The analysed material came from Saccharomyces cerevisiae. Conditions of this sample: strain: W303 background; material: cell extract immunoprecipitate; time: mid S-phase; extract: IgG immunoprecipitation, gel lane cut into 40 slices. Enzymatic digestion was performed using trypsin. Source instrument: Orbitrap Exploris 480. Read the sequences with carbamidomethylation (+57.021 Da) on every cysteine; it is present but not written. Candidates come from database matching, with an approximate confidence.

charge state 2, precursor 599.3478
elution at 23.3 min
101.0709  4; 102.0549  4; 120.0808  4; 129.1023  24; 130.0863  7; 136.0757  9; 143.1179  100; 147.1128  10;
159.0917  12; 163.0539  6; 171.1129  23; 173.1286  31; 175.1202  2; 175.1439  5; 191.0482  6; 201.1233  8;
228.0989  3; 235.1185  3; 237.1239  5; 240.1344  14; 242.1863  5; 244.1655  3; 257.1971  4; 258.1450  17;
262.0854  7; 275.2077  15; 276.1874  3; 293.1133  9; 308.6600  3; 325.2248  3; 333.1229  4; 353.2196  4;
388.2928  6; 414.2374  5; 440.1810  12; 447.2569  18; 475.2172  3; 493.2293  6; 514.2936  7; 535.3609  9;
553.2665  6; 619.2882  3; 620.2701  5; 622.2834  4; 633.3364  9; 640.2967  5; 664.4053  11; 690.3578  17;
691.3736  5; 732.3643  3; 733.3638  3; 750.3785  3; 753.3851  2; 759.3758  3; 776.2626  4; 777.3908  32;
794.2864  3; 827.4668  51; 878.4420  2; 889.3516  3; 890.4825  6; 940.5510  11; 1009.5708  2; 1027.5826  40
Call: LGSLISAFVYK
Match probability: 90%
Other candidates: none found
Calculated mass: 1196.6805 Da | Matched intensity: 56% | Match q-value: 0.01 | Precursor neutral mass: 1196.681 Da
Peak assignments:
imm(F) 120.0808
y1-H2O 129.1023
y1-NH3 130.0863
imm(Y) 136.0757
a2 143.1179
y1 147.1128
b2 171.1129
internal SL-CO 173.1286
internal SL 201.1233
b3-H2O 240.1344
b3 258.1450
b4-H2O 353.2196
y7 2+ 414.2374
y9 2+ 514.2936
y7 827.4668
y8 940.5510
y9-H2O 1009.5708
y9 1027.5826